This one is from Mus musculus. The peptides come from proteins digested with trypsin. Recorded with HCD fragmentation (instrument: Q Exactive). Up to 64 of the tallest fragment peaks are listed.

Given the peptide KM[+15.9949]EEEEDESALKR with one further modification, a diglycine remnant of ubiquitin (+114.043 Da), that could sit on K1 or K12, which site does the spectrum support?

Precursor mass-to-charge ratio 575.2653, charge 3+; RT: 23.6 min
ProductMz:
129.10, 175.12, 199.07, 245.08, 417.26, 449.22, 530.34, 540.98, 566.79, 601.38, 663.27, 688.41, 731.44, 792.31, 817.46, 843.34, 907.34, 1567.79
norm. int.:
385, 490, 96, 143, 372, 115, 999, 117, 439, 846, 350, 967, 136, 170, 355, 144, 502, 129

The modification resides on K12; written in full, KM[+15.9949]EEEEDESALK[+114.0429]R. The ions y(3) at 530.34, y(4) at 601.38 and y(5) at 688.41 fit K12 and not K1.

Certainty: confident
Explained peaks:
175.12	y(1)
417.26	y(2)
530.34	y(3)
601.38	y(4)
688.41	y(5)
817.46	y(6)
663.27	b(5)
792.31	b(6)
907.34	b(7)
843.34	b(7)-64
245.08	internal ED